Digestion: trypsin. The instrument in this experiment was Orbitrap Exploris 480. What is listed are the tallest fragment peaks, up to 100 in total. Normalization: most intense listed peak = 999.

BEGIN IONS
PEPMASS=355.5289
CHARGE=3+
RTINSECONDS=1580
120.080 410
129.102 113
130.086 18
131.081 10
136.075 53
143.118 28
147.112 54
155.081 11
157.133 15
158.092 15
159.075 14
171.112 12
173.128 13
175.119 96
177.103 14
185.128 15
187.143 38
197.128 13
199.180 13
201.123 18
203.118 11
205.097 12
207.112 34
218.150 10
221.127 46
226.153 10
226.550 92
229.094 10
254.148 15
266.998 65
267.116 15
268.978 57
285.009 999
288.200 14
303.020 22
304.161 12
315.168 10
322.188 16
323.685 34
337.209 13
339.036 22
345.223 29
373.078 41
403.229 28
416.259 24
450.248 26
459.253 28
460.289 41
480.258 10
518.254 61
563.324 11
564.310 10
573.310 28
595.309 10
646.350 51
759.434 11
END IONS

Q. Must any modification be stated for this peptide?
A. None to report.

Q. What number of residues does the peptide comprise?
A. Number of residues: 9.

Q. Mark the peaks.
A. y1 +R = 175.119; y2 +E = 304.161; y3 +V = 403.229; y4 +D = 518.254; y5 +K = 646.350; y6 +L = 759.434; y8++ +GT = 459.253; b2 +FG = 205.097; y1-NH3 = 158.092; y5-NH3++ = 315.168; y8-H2O++ = 450.248; a2 = 177.103; immonium F = 120.080

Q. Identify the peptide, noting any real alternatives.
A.
- FGTLKDVER (very strong, 99%)